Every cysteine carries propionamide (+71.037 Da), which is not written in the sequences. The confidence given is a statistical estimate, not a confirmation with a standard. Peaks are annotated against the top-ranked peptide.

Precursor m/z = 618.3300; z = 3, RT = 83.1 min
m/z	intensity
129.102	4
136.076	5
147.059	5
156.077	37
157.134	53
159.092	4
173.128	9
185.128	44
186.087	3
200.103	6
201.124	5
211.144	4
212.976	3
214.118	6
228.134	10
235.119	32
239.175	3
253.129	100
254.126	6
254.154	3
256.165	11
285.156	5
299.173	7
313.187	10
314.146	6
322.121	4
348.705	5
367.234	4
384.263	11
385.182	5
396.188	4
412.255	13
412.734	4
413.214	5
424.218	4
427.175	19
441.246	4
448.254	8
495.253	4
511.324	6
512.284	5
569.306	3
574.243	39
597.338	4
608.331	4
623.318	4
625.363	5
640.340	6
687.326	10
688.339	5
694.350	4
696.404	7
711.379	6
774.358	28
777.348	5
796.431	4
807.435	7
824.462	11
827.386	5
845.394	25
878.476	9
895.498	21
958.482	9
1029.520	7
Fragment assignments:
y1 156.077
y2 253.129
y3 427.175
y4 574.243
y5 687.326
y6 774.358
y7 845.394
y8 958.482
y9 1029.520
b2 185.128
b3 256.165
b4 313.187
b5 412.255
b6 511.324
b7 625.363
b8 696.404
b9 824.462
b10 895.498
y2-H2O 235.119
y7-H2O 827.386
b9-NH3 807.435
b10-NH3 878.476
a2 157.134
a5 384.263
int. SI-CO 173.128
int. NA 186.087
int. AQ 200.103
int. SI 201.124
int. VN 214.118
int. AGV 228.134
int. VNA 285.156
int. NAQ 314.146
int. FC 322.121
int. NAQA 385.182
int. VNAQ 413.214
Possible sequences:
  ALAGVVNAQALASIFCPH	99%
Molecular formula: C83H133N23O23S
Matched intensity: 82%
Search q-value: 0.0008

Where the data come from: Organism: Bos taurus. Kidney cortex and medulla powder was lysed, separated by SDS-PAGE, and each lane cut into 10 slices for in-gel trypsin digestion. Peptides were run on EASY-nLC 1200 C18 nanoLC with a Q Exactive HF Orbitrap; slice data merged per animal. Conditions of this sample: strain: German Holstein; material: kidney cortex and medulla; medium: total mixed ration, 15% crude protein. Digest: trypsin. Instrument of acquisition: Q Exactive HF.